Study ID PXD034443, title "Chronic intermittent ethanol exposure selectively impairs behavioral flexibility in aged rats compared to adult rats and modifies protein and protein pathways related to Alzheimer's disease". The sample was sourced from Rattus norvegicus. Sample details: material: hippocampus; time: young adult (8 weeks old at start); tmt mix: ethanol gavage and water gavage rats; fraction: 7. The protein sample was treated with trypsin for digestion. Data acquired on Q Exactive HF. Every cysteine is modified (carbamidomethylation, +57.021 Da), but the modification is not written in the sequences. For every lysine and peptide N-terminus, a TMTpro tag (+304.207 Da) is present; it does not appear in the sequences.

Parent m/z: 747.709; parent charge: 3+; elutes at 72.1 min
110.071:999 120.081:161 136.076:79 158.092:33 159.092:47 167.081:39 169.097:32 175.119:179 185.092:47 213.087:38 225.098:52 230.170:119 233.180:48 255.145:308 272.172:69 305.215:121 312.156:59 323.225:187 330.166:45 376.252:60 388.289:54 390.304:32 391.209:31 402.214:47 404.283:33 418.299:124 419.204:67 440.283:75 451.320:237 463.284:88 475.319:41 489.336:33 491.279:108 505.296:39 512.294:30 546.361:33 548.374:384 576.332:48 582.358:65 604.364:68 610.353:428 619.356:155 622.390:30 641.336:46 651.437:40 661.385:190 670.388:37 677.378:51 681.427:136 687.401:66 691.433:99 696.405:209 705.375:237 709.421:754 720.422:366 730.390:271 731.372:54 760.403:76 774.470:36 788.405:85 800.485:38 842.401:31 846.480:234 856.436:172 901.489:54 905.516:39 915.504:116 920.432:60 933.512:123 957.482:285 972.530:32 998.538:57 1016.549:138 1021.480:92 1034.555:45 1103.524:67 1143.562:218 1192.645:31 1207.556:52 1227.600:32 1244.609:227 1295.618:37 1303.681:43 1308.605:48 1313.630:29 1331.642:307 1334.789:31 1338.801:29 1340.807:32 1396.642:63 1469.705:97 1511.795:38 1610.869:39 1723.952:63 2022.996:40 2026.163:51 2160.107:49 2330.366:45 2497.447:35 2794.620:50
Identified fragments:
110.071  imm(H)
709.421  b4
610.353  b3
1331.642  y11-CH4SO
957.482  y8-CH4SO
846.480  b5
1244.609  y10-CH4SO
1143.562  y9-CH4SO
696.405  y6-CH4SO
175.119  y1
856.436  y7-CH4SO
120.081  imm(F)
1016.549  b7-H2O
681.427  a4
933.512  b6
305.215  cleaved tag
915.504  b6-H2O
1021.480  y8
463.284  b2
760.403  y6
582.358  a3
920.432  y7
1207.556  y9
1308.605  y10
159.092  imm(W)
1034.555  b7
1303.681  b9-H2O
905.516  a6
158.092  y1-NH3
Assignment: GTFVHSTWTCPM[Oxidation]EVLR, 0.99
Chemical formula: C93[13C]7H154N24[15N]2O28S2
Monoisotopic mass: 2240.1043 Da
Explained intensity: 50%
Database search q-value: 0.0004
Protein match: Guanine deaminase (Gda, Q9WTT6)
Residues: 15-30
Protein's organism: Rattus norvegicus
Measured neutral mass: 2240.105 Da